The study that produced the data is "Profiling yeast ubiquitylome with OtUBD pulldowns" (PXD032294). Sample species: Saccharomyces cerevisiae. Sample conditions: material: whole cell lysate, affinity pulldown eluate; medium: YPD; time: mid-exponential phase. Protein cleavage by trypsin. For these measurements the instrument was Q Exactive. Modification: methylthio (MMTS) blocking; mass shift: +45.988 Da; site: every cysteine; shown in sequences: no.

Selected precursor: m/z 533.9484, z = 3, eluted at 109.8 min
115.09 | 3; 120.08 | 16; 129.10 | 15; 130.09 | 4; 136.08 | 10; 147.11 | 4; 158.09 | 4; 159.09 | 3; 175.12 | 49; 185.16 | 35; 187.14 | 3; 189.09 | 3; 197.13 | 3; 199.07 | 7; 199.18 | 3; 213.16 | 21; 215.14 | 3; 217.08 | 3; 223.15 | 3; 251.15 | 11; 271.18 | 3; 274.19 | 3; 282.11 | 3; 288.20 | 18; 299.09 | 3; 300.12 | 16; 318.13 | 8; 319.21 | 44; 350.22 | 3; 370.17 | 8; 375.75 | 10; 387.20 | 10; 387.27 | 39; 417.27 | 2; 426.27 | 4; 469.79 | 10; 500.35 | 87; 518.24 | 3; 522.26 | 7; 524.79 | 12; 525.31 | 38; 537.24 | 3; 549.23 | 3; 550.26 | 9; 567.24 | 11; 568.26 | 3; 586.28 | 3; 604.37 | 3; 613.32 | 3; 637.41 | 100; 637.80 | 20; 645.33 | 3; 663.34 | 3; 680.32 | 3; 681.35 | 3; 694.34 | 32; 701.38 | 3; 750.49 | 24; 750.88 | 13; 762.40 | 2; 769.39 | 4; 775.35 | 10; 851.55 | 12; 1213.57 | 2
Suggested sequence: VLIVERDWAMPDR
Match probability: 99%
Not ruled out: n/a
Mods: none; Chemical formula: C71H114N20O20S; Theoretical neutral mass: 1598.8239 Da; Explained intensity: 26%; Cleavages seen: 7 of 12; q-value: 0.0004; Protein match: Squalene epoxidase ERG1 (ERG1, P32476); Protein positions: 44-56
Assignments:
115.09 | 3 = n/a; 120.08 | 16 = n/a; 129.10 | 15 = n/a; 130.09 | 4 = n/a; 136.08 | 10 = n/a; 147.11 | 4 = n/a; 158.09 | 4 = y1-NH3; 159.09 | 3 = immonium W; 175.12 | 49 = y1; 185.16 | 35 = a2; 187.14 | 3 = n/a; 189.09 | 3 = n/a; 197.13 | 3 = n/a; 199.07 | 7 = n/a; 199.18 | 3 = n/a; 213.16 | 21 = b2; 215.14 | 3 = n/a; 217.08 | 3 = n/a; 223.15 | 3 = n/a; 251.15 | 11 = n/a; 271.18 | 3 = n/a; 274.19 | 3 = n/a; 282.11 | 3 = n/a; 288.20 | 18 = n/a; 299.09 | 3 = n/a; 300.12 | 16 = n/a; 318.13 | 8 = n/a; 319.21 | 44 = n/a; 350.22 | 3 = n/a; 370.17 | 8 = y3-NH3; 375.75 | 10 = n/a; 387.20 | 10 = y3; 387.27 | 39 = n/a; 417.27 | 2 = n/a; 426.27 | 4 = n/a; 469.79 | 10 = n/a; 500.35 | 87 = n/a; 518.24 | 3 = y4; 522.26 | 7 = n/a; 524.79 | 12 = n/a; 525.31 | 38 = n/a; 537.24 | 3 = n/a; 549.23 | 3 = n/a; 550.26 | 9 = n/a; 567.24 | 11 = n/a; 568.26 | 3 = n/a; 586.28 | 3 = n/a; 604.37 | 3 = n/a; 613.32 | 3 = n/a; 637.41 | 100 = n/a; 637.80 | 20 = y10 2+; 645.33 | 3 = n/a; 663.34 | 3 = n/a; 680.32 | 3 = n/a; 681.35 | 3 = n/a; 694.34 | 32 = y11 2+; 701.38 | 3 = n/a; 750.49 | 24 = n/a; 750.88 | 13 = y12 2+; 762.40 | 2 = n/a; 769.39 | 4 = n/a; 775.35 | 10 = y6; 851.55 | 12 = n/a; 1213.57 | 2 = n/a